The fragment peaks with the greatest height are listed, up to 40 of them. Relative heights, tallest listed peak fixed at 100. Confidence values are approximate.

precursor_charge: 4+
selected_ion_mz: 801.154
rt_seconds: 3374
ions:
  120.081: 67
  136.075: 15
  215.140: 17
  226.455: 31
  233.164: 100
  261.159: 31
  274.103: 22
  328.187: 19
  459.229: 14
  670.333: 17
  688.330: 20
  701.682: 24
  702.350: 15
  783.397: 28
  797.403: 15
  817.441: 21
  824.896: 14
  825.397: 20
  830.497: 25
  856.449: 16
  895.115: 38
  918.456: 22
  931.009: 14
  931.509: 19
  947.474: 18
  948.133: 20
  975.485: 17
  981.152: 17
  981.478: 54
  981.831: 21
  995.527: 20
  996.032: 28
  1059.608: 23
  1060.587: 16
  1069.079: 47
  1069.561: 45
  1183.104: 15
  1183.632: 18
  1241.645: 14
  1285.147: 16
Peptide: FITSADSDDLFENIMHLVLARPEGAGPGTK
Probability correct: 90%
Also possible: nothing close
Modified residues: none; Molecular formula: C141H221N37O46S; Monoisotopic mass: 3200.5812 Da; Intensity explained: 51%; Cleavages seen: 9 of 29; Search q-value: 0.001; Precursor neutral mass: 3200.587 Da
Identified fragments: 817.44 y16++, 931.01 y18++ +NI, 995.53 y19++ +E, 1069.08 y20++ +F, 1183.10 y22++ +DL, 856.45 y24+++ +SD, 918.46 y26+++ +AD, 947.47 y27+++ +S, 981.15 y28+++ +T, 261.16 b2 +FI, 233.16 a2, 274.10 int SAD, 120.08 imm F, 931.51 y18++ iso1, 981.48 y28+++ iso1, 996.03 y19++ iso1

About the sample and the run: Conditions of this sample: organism: Mycobacterium smegmatis; material: cell lysate immunoprecipitate; treatment: anti-FLAG pull-down; time: 12 h growth. Digested with trypsin. Instrument used: orbitrap. Fragmentation used: HCD.